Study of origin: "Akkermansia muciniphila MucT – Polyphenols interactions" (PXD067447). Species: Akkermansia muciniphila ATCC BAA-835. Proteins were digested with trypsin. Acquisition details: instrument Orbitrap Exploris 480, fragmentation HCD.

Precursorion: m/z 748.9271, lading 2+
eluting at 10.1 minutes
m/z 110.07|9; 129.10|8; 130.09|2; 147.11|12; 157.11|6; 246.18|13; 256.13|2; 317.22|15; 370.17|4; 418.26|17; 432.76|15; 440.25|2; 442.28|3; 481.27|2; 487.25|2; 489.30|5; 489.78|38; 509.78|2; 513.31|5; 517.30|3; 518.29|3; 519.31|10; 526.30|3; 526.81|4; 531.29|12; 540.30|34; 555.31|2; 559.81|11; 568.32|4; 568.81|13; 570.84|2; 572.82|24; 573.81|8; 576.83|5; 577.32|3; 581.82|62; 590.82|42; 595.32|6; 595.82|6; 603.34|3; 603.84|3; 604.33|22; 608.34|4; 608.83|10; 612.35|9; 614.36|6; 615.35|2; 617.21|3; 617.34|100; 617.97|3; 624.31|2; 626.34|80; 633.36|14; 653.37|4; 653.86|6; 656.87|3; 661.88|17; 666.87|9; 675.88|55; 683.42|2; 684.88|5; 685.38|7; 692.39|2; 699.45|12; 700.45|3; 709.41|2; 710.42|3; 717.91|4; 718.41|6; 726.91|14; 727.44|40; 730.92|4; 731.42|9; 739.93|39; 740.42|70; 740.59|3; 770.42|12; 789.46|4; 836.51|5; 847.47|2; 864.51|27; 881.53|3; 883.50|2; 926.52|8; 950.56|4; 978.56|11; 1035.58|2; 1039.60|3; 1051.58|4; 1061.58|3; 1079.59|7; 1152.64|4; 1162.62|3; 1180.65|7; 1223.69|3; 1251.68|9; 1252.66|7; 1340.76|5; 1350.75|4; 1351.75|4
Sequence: RLATATIHNTTAVK (confidence 0.90)
Chemical formula: C64H113N21O20
Mass error: -5.0 ppm
Cleavages seen: 11 of 13
Precursor neutral mass: 1495.840 Da
Peak assignments:
* 147.11 = y1
* 246.18 = y2
* 317.22 = y3
* 418.26 = y4
* 519.31 = y5
* 633.36 = y6
* 770.42 = y7
* 883.50 = y8
* 1340.76 = y13
* 442.28 = b4
* 513.31 = b5
* 614.36 = b6
* 727.44 = b7
* 864.51 = b8
* 432.76 = b8++
* 978.56 = b9
* 489.78 = b9++
* 1079.59 = b10
* 540.30 = b10++
* 1180.65 = b11
* 590.82 = b11++
* 1251.68 = b12
* 626.34 = b12++
* 1350.75 = b13
* 675.88 = b13++
* 129.10 = y1-H2O
* 130.09 = y1-NH3
* 661.88 = y13-H2O++
* 710.42 = b7-NH3
* 847.47 = b8-NH3
* 1061.58 = b10-H2O
* 531.29 = b10-H2O++
* 581.82 = b11-H2O++
* 617.34 = b12-H2O++
* 666.87 = b13-H2O++
* 699.45 = a7
* 836.51 = a8
* 950.56 = a9
* 1223.69 = a12
* 739.93 = parent-H2O++
* 740.42 = parent-NH3++
* 110.07 = immonium H
* 1351.75 = b13 isotope